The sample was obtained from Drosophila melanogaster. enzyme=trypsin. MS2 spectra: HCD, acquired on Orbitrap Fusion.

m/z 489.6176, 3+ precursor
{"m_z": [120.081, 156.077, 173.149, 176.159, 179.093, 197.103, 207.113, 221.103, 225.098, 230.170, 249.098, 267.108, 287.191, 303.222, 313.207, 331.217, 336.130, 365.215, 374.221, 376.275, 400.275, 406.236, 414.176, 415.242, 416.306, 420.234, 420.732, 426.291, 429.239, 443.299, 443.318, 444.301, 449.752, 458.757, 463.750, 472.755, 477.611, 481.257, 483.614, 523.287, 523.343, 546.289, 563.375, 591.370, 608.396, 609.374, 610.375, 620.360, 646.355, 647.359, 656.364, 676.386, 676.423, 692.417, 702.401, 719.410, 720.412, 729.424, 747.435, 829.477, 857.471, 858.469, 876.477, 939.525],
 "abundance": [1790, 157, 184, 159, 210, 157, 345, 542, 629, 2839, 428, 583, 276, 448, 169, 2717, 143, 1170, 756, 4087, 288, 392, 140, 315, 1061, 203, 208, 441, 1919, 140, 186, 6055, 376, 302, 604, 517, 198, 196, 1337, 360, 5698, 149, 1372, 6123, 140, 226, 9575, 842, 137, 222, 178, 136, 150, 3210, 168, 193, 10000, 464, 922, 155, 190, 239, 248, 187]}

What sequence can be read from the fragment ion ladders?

The precursor's neutral mass is 1465.831 Da, given m/z 489.6176 and charge 3+.

From the C-terminus, the y series, with water plus one proton (19.018) as its origin:
y1 376.275: +357.257 = K(+229.16)
y2 523.343: +147.068 = F
y3 610.375: +87.032 = S
y4 747.435: +137.060 = H
y5 876.477: +129.042 = E
From the last y ion to the intact peptide (MH+): 590.36 = an unread stretch

b ladder (N-terminus first), start = proton (1.007):
b1 331.217: +330.210 = T with the terminal +229.16
b2 444.301: +113.084 = L/I
b3 591.370: +147.069 = F
b4 720.412: +129.042 = E
b5 857.471: +137.059 = H
From the final b ion to the whole peptide (MH+ minus water): 591.36 = an unread stretch

The spectrum is assigned to [TMT6plex]-TIFEHSFK[TMT6plex], calculated mass 1465.833 Da. The mass differences alone cannot distinguish L from I.

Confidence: high
Assignments:
120.081,immonium F
197.103,int(HS-CO)
225.098,int(HS)
230.170,whole tag
249.098,int(EH-H2O)
267.108,int(EH)
303.222,a_1
331.217,b_1
365.215,y_4-H2O^2
374.221,y_4^2
376.275,y_1
414.176,int(FEH)
416.306,a_2
420.234,b_5-H2O^2
420.732,b_5-H2O^2 13C
426.291,b_2-H2O
429.239,b_5^2
444.301,b_2
463.750,b_6-H2O^2
472.755,b_6^2
483.614,precursor-H2O^3
523.343,y_2
546.289,b_7^2
563.375,a_3
591.370,b_3
610.375,y_3
692.417,a_4
702.401,b_4-H2O
720.412,b_4
729.424,y_4-H2O
747.435,y_4
829.477,a_5
857.471,b_5
858.469,y_5-H2O
876.477,y_5